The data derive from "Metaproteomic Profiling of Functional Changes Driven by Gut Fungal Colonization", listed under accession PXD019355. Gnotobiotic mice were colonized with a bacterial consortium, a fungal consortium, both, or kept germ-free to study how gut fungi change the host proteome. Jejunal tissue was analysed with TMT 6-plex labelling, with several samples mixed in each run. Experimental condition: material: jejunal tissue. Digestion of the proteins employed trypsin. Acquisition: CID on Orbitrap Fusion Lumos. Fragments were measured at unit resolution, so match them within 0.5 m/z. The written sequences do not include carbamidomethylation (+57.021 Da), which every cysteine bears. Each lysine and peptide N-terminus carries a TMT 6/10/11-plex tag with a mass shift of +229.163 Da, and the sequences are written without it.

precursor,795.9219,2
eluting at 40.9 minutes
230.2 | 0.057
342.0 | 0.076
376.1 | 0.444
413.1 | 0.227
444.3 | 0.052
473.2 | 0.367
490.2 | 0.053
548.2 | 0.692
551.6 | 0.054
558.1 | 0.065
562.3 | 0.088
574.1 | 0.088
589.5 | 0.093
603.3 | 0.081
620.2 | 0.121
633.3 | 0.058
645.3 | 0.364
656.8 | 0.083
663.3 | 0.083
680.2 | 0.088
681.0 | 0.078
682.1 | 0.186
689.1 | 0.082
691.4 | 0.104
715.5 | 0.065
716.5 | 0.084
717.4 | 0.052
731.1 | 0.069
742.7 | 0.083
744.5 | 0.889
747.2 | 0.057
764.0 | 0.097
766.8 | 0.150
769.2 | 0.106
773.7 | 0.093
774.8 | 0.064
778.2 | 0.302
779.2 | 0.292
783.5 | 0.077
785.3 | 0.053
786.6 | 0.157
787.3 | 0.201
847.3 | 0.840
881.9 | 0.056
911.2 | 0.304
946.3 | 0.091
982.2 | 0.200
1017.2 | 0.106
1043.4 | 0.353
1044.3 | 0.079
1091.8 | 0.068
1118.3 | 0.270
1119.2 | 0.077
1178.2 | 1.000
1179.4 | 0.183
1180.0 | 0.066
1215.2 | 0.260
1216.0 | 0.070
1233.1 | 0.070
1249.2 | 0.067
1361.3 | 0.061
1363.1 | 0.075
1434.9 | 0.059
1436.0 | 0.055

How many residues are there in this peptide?
The peptide has 12 residues.

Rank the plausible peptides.
1. GADTAVPSDGDK, probability 99%

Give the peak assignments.
y1 at 376.1, y3 at 548.2, y4 at 663.3, y6 at 847.3, y7 at 946.3, b3 at 473.2, b4 at 574.1, b5 at 645.3, b9 at 1043.4, precursor-18(2+) at 786.6, b9+i at 1044.3